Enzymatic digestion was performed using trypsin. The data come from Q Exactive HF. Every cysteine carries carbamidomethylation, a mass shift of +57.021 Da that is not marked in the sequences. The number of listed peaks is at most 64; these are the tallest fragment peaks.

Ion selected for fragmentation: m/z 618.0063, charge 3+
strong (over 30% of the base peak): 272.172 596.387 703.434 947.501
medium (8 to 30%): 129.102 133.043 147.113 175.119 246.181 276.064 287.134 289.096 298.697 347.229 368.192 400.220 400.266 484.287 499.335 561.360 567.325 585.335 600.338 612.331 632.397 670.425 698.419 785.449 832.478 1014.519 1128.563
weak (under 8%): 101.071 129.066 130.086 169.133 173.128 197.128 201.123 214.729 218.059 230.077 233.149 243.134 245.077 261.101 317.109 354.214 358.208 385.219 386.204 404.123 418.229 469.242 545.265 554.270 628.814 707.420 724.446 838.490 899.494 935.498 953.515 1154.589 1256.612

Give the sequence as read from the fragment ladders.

The precursor ion (m/z 618.0063, charge 3+) has a neutral mass of 1850.997 Da.

Starting from water plus a proton (19.018), the y series reads from the C-terminus:
y1 175.119: +156.101 = R
y2 272.172: +97.053 = P
y3 400.266: +128.094 = K
y4 499.335: +99.069 = V
y5 596.387: +97.052 = P
y6 724.446: +128.059 = Q
y7 838.490: +114.044 = N
y8 953.515: +115.025 = D
y10 1154.589: +201.074 = perhaps N + S (order unknown)
Whole peptide (MH+) minus the last y ion: 697.42 = residues left unassigned

b series, read from the N-terminus, beginning at a proton (1.007):
b? 385.219: +384.212 = residues left unassigned
b? 484.287: +99.068 = V
b? 585.335: +101.048 = T
b? 698.419: +113.084 = L/I
b? 785.449: +87.030 = S
b? 899.494: +114.045 = N
b? 1014.519: +115.025 = D
b? 1128.563: +114.044 = N
b? 1256.612: +128.049 = Q

From these steps alone: <gap 384.212>VTLSNDNQPVKPR. Mass does not tell L from I, so L stands for either.

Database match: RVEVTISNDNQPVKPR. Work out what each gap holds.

384.212: RVE, 384.212 by calculation
The whole peptide comes to 1850.996 Da, against 1850.997 measured.

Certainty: high
Peak identities:
175.119: y1
272.172: y2
400.266: y3
499.335: y4
596.387: y5
298.697: y5++
724.446: y6
838.490: y7
953.515: y8
1154.589: y10
385.219: b3
484.287: b4
585.335: b5
698.419: b6
785.449: b7
899.494: b8
1014.519: b9
1128.563: b10
1256.612: b11
628.814: b11++
707.420: y6-NH3
354.214: y6-NH3++
935.498: y8-H2O
368.192: b3-NH3
567.325: b5-H2O
670.425: a6
612.331: prec-NH3+++
169.133: internal-PV-CO
173.128: internal-VT-CO
197.128: internal-PV
201.123: internal-VT
230.077: internal-ND
317.109: internal-SND
101.071: imm Q